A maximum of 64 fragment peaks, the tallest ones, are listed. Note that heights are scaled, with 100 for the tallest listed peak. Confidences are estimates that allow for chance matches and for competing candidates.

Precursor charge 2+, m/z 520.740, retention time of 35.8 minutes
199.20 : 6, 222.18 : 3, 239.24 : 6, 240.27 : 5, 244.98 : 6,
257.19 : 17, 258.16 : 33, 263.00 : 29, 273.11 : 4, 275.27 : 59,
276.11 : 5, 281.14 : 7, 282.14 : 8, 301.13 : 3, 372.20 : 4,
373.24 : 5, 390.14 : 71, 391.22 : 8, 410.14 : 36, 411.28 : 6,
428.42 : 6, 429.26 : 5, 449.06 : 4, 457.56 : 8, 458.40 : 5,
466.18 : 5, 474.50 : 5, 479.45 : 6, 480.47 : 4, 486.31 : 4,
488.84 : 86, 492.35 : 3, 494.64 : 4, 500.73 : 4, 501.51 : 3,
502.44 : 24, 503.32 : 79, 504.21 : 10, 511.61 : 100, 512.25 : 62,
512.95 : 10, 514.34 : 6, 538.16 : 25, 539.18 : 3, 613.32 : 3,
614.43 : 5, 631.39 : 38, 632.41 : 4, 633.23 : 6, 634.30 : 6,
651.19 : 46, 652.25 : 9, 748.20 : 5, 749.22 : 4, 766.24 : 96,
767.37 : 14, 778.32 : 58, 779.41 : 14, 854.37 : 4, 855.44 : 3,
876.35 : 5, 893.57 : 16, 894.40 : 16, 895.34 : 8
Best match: M[Oxidation]DFQLDQK
Certainty: 99%
PTMs: oxidation on M1
Theoretical neutral mass: 1039.4644 Da
Intensity explained: 67%
Bond coverage: 6 of 7
Taxon: Butyrivibrio fibrisolvens
Observed mass: 1039.465 Da
Identified fragments: 275.27 y2, 390.14 y3, 503.32 y4, 631.39 y5, 778.32 y6, 893.57 y7, 263.00 b2, 410.14 b3, 538.16 b4, 651.19 b5, 766.24 b6, 257.19 y2-H2O, 372.20 y3-H2O, 373.24 y3-NH3, 486.31 y4-NH3, 613.32 y5-H2O, 244.98 b2-H2O, 633.23 b5-H2O, 634.30 b5-NH3, 748.20 b6-H2O, 511.61 precursor-H2O^2+, 391.22 y3 iso1, 411.28 b3 iso1, 504.21 y4 iso1, 539.18 b4 iso1, 632.41 y5 iso1, 652.25 b5 iso1, 767.37 b6 iso1, 779.41 y6 iso1

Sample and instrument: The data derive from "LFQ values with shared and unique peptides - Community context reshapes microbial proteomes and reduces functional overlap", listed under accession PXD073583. Enzyme: trypsin. Dissociation method: CID. Low-resolution MS/MS; allow 0.5 m/z on fragment masses.